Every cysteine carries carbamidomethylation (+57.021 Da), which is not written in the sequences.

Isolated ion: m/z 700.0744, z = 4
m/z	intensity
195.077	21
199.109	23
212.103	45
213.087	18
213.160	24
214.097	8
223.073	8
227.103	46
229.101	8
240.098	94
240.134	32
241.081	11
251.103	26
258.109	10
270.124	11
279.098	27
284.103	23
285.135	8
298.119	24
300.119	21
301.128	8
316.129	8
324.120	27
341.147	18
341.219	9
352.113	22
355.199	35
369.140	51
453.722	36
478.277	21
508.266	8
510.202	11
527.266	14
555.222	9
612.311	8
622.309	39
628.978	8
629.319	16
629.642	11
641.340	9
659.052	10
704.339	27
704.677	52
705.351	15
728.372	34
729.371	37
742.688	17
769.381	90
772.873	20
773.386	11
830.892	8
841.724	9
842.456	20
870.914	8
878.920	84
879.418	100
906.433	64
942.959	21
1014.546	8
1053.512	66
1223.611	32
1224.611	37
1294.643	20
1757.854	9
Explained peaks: 508.266 (y3), 622.309 (y4), 769.381 (y5), 906.433 (y6), 453.722 (y6++), 1053.512 (y7), 527.266 (y7++), 1223.611 (y9), 612.311 (y9++), 1294.643 (y10), 729.371 (y11++), 772.873 (y12++), 878.920 (y14++), 942.959 (y15++), 628.978 (y15+++), 704.339 (y17+++), 258.109 (b2), 240.098 (b2-H2O), 241.081 (b2-NH3), 369.140 (b3-H2O), 555.222 (b4-H2O), 199.109 (int(PE-CO)), 212.103 (int(NP)), 213.087 (int(PD)), 227.103 (int(PE)), 251.103 (int(SY)), 285.135 (int(FH)), 298.119 (int(EW-H2O)), 300.119 (int(PDS)), 301.128 (int(WN)), 316.129 (int(EW)), 341.147 (int(NPE)), 355.199 (int(PEK)), 704.677 (y17+++ iso1), 879.418 (y14++ iso1), 1224.611 (y9 iso1)
Suggested sequence: EQEWNPEKPDSYAGIFHFNFWR
Certainty: 0.99
Source protein: Calpain-5 (Capn5, O08688); Location: 106-127; Protein's organism: Mus musculus; Observed mass: 2796.268 Da

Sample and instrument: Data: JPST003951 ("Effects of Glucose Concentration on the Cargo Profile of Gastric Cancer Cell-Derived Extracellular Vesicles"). Taxonomy: Mus musculus. Sample details: strain: GAN-KP gastric cancer cells; material: extracellular vesicles from conditioned medium. Enzyme: trypsin. Spectrometer: Q Exactive.